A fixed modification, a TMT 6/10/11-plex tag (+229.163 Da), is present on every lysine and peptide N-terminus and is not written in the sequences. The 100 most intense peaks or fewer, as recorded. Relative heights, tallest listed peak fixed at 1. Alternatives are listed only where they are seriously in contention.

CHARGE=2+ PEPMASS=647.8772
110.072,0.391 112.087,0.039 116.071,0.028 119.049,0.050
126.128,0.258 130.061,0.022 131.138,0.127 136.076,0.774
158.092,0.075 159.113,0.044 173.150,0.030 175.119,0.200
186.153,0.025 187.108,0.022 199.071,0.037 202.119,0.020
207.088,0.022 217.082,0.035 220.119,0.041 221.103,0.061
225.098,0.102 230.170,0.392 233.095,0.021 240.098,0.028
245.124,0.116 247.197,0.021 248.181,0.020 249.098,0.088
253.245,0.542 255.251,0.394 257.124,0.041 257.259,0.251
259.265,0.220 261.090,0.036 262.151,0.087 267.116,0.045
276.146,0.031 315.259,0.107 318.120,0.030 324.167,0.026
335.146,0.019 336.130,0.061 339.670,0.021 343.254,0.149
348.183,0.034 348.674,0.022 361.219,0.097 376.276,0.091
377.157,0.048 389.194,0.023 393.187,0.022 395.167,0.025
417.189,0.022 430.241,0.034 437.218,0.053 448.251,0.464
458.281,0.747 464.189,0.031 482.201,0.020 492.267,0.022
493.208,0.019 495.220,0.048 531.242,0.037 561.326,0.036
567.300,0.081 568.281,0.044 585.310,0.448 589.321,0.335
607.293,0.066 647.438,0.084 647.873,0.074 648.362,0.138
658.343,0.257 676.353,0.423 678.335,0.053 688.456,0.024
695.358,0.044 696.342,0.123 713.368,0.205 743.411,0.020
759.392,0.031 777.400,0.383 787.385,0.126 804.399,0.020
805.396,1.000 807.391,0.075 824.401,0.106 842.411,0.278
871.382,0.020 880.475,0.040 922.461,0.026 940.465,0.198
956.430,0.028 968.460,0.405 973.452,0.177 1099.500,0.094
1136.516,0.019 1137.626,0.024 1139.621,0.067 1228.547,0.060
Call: FDDALQK [uncertain, 60%] or anything else [uncertain, 40%]
Precursor neutral mass: 1293.740 Da
Peaks accounted for: 126.128 [reporter ion], 131.138 [reporter ion], 230.170 [tag ion], 376.276 [y1], 492.267 [b2], 607.293 [b3], 647.873 [precursor²⁺], 678.335 [b4], 688.456 [y4]
Another precursor seems to contribute: IDMSEYMEQHSVSR (3+), giving 175.119 [y1], 262.151 [y2], 361.219 [y3], 448.251 [y4], 458.281 [b2], 585.310 [y5], 589.321 [b3], 676.353 [b4], 713.368 [y6], 805.396 [b5], 842.411 [y7], 968.460 [b6], 973.452 [y8], 1099.500 [b7], 1136.516 [y9], 1228.547 [b8]

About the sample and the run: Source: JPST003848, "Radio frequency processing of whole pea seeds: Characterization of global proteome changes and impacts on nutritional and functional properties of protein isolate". Derived from Lathyrus oleraceus subsp. oleraceus. Conditions of this sample: material: seed protein isolate. Digestion enzyme: trypsin. Instrument for these spectra: Q Exactive.